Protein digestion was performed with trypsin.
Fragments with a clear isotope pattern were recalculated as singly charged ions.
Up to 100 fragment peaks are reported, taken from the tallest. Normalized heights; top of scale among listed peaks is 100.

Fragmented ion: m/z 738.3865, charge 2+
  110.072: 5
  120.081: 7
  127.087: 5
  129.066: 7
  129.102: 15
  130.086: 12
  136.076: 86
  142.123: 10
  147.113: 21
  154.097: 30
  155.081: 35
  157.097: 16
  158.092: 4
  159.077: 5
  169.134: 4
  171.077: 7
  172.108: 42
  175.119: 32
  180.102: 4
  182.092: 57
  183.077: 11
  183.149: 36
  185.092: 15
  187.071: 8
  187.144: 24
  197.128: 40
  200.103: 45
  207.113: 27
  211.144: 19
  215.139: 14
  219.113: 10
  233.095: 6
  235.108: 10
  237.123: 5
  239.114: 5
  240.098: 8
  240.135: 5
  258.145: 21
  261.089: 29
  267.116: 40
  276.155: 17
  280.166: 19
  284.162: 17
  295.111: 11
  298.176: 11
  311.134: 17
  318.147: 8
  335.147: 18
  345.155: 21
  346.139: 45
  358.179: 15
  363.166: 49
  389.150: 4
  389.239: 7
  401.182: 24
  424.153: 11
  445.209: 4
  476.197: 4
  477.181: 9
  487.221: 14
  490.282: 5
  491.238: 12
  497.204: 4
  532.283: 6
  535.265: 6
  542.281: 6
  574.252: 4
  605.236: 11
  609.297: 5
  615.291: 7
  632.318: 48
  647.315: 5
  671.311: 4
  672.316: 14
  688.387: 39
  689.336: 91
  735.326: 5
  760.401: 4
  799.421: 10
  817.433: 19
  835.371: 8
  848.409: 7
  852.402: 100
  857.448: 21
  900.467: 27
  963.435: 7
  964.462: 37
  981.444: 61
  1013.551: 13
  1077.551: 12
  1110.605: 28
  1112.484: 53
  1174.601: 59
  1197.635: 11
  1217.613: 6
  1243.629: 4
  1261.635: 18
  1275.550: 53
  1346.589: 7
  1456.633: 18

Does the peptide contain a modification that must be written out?
Modified: yes (oxidation on M6).

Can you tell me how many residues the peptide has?
13 amino acid residues.

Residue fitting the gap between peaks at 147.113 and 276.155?
Delta = 129.042; match: glutamate (E) (residue mass 129.043).

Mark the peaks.
y10 = 1174.601, b2-H2O = 197.128, y6 = 688.387, y8 = 964.462, y10-CH4SO = 1110.605, y8-CH4SO = 900.467, a2 = 187.144, y1 = 147.113, y2-H2O = 258.145, y7 = 817.433, y11 = 1261.635, y2 = 276.155, b3-H2O = 284.162, y1-H2O = 129.102, b2 = 215.139, y9-CH4SO = 1013.551, y1-NH3 = 130.086, y9 = 1077.551, y11-CH4SO = 1197.635, y7-H2O = 799.421, y3 = 389.239, y4 = 490.282, y11-H2O = 1243.629

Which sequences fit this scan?
ITSPLM[Oxidation]EPTTIEK, confident, 99%

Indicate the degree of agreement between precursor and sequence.
The error is -0.3 ppm, given a calculated m/z of 738.3867.